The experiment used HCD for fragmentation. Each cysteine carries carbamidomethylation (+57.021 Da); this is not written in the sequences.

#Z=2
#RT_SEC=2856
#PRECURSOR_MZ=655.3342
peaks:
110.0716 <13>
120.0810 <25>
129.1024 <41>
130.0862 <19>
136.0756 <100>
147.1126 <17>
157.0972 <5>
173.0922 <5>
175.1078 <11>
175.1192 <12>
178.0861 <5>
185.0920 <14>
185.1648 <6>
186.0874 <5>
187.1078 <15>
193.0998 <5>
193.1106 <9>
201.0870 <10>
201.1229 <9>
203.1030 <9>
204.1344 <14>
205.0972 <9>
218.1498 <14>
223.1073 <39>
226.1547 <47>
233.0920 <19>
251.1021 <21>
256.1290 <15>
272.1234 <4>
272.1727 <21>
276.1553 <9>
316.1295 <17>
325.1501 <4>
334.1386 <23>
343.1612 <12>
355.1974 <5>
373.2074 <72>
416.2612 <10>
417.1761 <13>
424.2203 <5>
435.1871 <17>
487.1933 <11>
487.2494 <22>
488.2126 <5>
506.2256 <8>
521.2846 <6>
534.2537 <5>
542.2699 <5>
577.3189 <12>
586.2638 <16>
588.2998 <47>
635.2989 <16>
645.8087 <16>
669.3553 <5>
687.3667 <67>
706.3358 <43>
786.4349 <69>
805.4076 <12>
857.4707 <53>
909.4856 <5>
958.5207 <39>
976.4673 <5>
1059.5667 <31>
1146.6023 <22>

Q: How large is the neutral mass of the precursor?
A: It is 1308.654 Da, since (m/z − 1.00728) × 2 gives that value.

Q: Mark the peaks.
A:
| m/z | ion |
|---|---|
| 276.16 | y2 |
| 373.21 | y3 |
| 487.25 | y4 |
| 588.30 | y5 |
| 687.37 | y6 |
| 786.43 | y7 |
| 857.47 | y8 |
| 958.52 | y9 |
| 1059.57 | y10 |
| 1146.60 | y11 |
| 251.10 | b2 |
| 355.20 | y3-H2O |
| 669.36 | y6-H2O |
| 521.28 | y10-H2O 2+ |
| 233.09 | b2-H2O |
| 334.14 | b3-H2O |
| 435.19 | b4-H2O |
| 506.23 | b5-H2O |
| 805.41 | b8-H2O |
| 223.11 | a2 |
| 173.09 | int(TA) |
| 175.11 | int(TT-CO) |
| 185.09 | int(TT-H2O) |
| 201.12 | int(VT) |
| 203.10 | int(TT) |
| 226.15 | int(PK) |
| 136.08 | immonium Y |

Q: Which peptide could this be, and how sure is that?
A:
1) YSTTAVVTNPKE - 99%

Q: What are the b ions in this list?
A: b2.

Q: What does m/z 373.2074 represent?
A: The ion y3 accounts for m/z 373.2074: the last 3 residues (PKE), charge 1+.

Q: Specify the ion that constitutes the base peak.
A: Ion immonium Y is the peak at m/z 136.0756: the immonium ion of tyrosine.

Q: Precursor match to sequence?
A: m/z calculated: 655.3353. Resulting error: -1.8 ppm.